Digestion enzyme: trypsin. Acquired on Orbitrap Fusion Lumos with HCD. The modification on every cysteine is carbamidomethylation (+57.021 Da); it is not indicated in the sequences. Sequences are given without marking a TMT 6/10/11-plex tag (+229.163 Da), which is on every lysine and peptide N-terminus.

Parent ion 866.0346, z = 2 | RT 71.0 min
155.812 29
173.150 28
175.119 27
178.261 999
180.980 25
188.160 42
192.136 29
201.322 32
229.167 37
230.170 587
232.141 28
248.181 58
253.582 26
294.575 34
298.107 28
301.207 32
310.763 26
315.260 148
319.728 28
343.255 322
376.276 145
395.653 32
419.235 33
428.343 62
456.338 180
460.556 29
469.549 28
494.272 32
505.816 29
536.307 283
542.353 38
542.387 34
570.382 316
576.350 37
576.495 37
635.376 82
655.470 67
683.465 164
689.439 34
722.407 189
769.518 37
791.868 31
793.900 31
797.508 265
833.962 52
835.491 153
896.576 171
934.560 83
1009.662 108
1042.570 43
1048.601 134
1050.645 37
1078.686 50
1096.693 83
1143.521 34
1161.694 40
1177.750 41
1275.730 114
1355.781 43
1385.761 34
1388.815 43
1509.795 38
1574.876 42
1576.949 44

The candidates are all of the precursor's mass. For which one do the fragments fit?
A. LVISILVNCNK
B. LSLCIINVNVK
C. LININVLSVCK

Final answer: C, LININVLSVCK. b and y ions matched to peaks: 4 for A, 4 for B and 19 for C.

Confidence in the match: 99%
Interpreted peaks: 230.170 -> cleaved tag | 315.260 -> a(1) | 343.255 -> b(1) | 376.276 -> y(1) | 428.343 -> a(2) | 456.338 -> b(2) | 536.307 -> y(2) | 542.387 -> a(3) | 570.382 -> b(3) | 635.376 -> y(3) | 655.470 -> a(4) | 683.465 -> b(4) | 722.407 -> y(4) | 769.518 -> a(5) | 797.508 -> b(5) | 835.491 -> y(5) | 896.576 -> b(6) | 934.560 -> y(6) | 1009.662 -> b(7) | 1048.601 -> y(7) | 1078.686 -> b(8)-18 | 1096.693 -> b(8) | 1161.694 -> y(8) | 1177.750 -> b(9)-18 | 1275.730 -> y(9) | 1355.781 -> b(10) | 1388.815 -> y(10)